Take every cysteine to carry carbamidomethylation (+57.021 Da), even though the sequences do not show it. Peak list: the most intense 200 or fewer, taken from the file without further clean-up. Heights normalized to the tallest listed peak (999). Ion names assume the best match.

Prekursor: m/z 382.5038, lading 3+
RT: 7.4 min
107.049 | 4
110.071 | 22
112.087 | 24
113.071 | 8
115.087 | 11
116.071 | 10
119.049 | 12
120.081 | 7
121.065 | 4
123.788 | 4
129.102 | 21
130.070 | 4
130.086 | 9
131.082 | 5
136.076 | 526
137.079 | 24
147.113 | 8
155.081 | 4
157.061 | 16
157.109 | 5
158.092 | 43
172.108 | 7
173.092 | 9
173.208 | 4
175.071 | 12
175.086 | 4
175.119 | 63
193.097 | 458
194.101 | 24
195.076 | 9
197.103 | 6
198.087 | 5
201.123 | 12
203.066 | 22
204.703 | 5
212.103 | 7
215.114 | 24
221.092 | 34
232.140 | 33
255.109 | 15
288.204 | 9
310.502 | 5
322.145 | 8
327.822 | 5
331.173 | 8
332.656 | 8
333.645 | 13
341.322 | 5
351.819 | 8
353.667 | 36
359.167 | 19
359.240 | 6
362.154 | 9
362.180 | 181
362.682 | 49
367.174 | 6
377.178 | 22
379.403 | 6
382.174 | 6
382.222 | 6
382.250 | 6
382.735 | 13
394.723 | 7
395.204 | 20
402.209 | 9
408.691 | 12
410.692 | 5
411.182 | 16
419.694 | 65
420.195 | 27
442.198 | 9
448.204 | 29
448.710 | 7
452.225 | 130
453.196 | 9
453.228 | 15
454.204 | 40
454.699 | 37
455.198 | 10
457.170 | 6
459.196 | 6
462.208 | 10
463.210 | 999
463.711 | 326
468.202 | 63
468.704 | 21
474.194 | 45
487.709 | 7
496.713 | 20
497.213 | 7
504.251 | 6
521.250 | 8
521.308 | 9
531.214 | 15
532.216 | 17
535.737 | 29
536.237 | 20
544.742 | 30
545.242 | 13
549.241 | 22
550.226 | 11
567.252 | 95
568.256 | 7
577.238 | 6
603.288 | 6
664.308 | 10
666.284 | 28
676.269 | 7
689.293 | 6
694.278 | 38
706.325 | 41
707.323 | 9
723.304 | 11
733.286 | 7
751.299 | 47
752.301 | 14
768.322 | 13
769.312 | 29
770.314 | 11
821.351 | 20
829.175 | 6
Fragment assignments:
y1	175.119
y2	232.140
y3	395.204
y4	452.225
y5	567.252
y6 2+	362.180
y7 2+	419.694
y8 2+	463.210
y9 2+	544.742
b2	221.092
b6	694.278
b7	751.299
y1-H2O	157.109
y1-NH3	158.092
y2-NH3	215.114
y5-H2O	549.241
y5-NH3	550.226
y6-NH3	706.325
y6-NH3 2+	353.667
y7-NH3	821.351
y7-H2O 2+	410.692
y7-NH3 2+	411.182
y8-H2O 2+	454.204
y8-NH3 2+	454.699
y9-H2O 2+	535.737
b6-H2O	676.269
b7-H2O	733.286
a2	193.097
a6	666.284
a7	723.304
int(SD-CO)	175.071
int(SD)	203.066
int(SDR)	359.167
int(SDRD)	474.194
immonium R-NH3	112.087
immonium Y	136.076
immonium Y 13C	137.079
a2 13C	194.101
y6 2+ 13C	362.682
y7 2+ 13C	420.195
y4 13C	453.228
y8-NH3 2+ 13C	455.198
y8 2+ 13C	463.711
y9-H2O 2+ 13C	536.237
y9 2+ 13C	545.242
y5 13C	568.256
y6-NH3 13C	707.323
b7 13C	752.301
Suggested sequence: GYSDRDGYGR
Estimated probability: 99%
Modified residues: none
Molecular formula: C47H68N16O18
Precursor mass error: -0.2 ppm
Explained intensity: 83%
Bond coverage: 9 of 9
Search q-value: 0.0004
Protein match: RNA-binding motif protein, X chromosome (RBMX, P38159)
Taxon: Homo sapiens
Residues the ladder does not order: none

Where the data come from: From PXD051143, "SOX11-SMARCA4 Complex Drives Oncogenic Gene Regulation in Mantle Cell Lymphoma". The sample was prepared from Homo sapiens. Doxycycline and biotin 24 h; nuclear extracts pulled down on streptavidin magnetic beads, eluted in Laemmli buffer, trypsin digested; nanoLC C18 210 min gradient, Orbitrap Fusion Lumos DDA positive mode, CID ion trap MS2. Experimental condition: strain: JVM2; material: nuclear protein extract; genotype: BioID2 only (control); treatment: doxycycline 0.1 ug/mL and biotin 50 uM; time: 24 h; extract: streptavidin pull-down of biotinylated proteins. Enzyme: trypsin. Setup: Orbitrap Fusion Lumos, HCD.